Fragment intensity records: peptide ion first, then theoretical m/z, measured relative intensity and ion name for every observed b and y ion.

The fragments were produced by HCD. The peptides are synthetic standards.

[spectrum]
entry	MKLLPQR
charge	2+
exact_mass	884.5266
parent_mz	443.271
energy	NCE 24
MZ | relative abundance | Annotation
754.4934 | 0.10 | y6
626.3984 | 1.00 | y5
513.3143 | 0.32 | y4
486.3109 | 0.10 | b4
400.2303 | 0.35 | y3
377.7503 | 0.19 | y6^2+
373.2268 | 0.14 | b3
260.1427 | 0.23 | b2
175.1190 | 0.03 | y1

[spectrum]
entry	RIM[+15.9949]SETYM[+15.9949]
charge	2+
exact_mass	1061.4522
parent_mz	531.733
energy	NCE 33
MZ | relative abundance | Annotation
897.4135 | 0.31 | b7
734.3502 | 0.38 | b6
633.3025 | 0.21 | b5
504.2599 | 0.04 | b4
430.1642 | 0.02 | y3
417.2278 | 0.08 | b3
367.6787 | 0.02 | b6^2+
329.1166 | 0.24 | y2
166.0532 | 1.00 | y1

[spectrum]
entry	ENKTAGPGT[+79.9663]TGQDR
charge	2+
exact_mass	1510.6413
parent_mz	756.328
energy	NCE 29
MZ | relative abundance | Annotation
1140.4681 | 0.19 | y11
1039.4204 | 0.23 | y10
968.3833 | 0.32 | y9
911.3619 | 0.17 | y8
698.3468 | 1.00 | b7
691.8066 | 0.07 | y13^2+
634.7852 | 0.15 | y12^2+
601.2940 | 0.07 | b6
576.2736 | 0.19 | y5
544.2725 | 0.12 | b5
475.2259 | 0.08 | y4
473.2354 | 0.13 | b4
372.1878 | 0.08 | b3
244.0928 | 0.04 | b2
175.1190 | 0.10 | y1